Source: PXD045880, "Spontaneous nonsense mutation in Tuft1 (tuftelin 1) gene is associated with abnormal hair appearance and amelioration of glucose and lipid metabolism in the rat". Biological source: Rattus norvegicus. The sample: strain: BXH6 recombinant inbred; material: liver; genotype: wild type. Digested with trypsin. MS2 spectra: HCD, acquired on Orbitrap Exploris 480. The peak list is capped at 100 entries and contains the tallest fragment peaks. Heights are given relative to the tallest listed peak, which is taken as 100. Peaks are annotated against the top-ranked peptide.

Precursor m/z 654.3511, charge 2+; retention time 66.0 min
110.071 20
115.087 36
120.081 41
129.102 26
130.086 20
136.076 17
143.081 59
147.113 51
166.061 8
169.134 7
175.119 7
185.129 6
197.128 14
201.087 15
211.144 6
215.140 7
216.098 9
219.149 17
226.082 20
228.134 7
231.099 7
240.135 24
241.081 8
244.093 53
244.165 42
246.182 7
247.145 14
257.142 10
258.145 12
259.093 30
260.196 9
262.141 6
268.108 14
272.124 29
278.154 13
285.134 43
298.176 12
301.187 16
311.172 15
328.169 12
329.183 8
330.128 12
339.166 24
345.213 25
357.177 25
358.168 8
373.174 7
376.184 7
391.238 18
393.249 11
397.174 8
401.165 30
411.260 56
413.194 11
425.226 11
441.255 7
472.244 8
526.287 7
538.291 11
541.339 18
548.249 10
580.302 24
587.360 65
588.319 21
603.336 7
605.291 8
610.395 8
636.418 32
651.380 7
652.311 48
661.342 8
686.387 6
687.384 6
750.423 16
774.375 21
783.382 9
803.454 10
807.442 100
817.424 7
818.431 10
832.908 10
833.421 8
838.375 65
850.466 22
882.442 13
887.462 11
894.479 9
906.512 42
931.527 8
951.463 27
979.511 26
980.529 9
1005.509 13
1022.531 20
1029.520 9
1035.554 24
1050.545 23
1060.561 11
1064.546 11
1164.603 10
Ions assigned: 129.102 -> y1-H2O; 130.086 -> y1-NH3; 136.076 -> immonium Y; 147.113 -> y1; 240.135 -> b3-H2O; 258.145 -> b3; 262.141 -> y2; 301.187 -> a4; 311.172 -> b4-H2O; 329.183 -> b4; 538.291 -> y4; 651.380 -> y5; 850.466 -> y7; 979.511 -> y8; 1029.520 -> b10-NH3; 1050.545 -> y9
ID: GSLAEAQIYLDK, probability 90%
Modified residues: none
Matched intensity: 16%
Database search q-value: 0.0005
Observed mass: 1306.688 Da